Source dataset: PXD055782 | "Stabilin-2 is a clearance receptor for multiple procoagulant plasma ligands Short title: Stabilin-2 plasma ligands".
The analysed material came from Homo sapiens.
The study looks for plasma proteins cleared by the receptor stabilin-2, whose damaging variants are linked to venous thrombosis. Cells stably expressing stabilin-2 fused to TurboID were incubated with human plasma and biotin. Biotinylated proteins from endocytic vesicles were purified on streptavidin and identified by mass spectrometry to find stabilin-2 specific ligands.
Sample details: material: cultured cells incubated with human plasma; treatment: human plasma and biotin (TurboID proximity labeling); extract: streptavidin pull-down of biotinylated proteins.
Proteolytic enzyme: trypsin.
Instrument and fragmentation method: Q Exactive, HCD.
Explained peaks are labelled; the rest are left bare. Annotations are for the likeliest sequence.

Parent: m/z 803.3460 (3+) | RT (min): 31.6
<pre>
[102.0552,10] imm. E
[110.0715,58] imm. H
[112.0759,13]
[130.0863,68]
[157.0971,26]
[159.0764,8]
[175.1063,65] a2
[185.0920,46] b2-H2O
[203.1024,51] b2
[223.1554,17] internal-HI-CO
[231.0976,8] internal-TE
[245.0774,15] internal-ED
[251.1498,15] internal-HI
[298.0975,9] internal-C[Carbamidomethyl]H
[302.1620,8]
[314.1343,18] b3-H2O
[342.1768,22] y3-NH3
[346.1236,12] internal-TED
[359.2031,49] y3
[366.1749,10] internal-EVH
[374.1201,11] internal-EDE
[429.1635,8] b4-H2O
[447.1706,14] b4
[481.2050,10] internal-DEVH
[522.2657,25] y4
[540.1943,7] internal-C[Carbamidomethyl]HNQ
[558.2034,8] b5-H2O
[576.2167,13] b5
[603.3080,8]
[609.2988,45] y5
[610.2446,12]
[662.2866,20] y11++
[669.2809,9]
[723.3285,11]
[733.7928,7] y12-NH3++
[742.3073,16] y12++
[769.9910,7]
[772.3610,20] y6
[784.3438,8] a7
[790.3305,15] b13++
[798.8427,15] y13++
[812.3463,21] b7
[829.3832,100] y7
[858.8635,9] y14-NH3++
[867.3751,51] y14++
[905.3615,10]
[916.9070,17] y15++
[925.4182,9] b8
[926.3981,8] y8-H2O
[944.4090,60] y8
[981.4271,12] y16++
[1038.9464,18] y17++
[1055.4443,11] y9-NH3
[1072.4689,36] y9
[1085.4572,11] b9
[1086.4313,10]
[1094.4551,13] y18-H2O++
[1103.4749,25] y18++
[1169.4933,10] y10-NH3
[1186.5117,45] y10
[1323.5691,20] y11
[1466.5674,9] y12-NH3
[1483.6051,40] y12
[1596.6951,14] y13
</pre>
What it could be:
1. TTEDEVHIC[Carbamidomethyl]HNQDGYSYPSR | 0.99
PTMs: carbamidomethylation on C9
Matched intensity: 86%
Bond coverage: 16 of 19
From protein: Low-density lipoprotein receptor (LDLR, P01130)
Protein positions: 831-850
Observed mass: 2407.016 Da
Order taken from the database: P18-R20